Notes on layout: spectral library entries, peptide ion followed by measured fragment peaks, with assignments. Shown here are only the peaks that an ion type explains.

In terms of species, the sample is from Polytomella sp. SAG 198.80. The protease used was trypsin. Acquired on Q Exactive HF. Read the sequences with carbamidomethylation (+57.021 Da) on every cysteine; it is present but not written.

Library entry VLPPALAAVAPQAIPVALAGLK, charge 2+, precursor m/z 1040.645
226.119 1 PQ internal
266.149 5 PPA internal
268.166 2 VAP internal
297.156 2 APQ internal
317.218 1 y3
339.201 1 AVAP internal
353.219 2 PALA internal
355.234 1 LAAV internal
368.190 2 APQA internal
379.234 9 LPPA internal
388.256 2 y4
410.241 3 PQAI internal
450.268 10 PPALA internal
478.304 2 b5
501.332 2 y5
509.308 2 PVALAG internal
521.308 14 PPALAA internal
733.457 3 b8
768.494 59 y8
832.540 3 b9
881.580 4 y9
903.554 5 b10
934.571 36 y20(2+)
952.612 7 y10
1177.728 100 y12
1248.768 53 y13
1347.823 14 y14
1489.891 14 y16
Confidence in the match: firm, 99%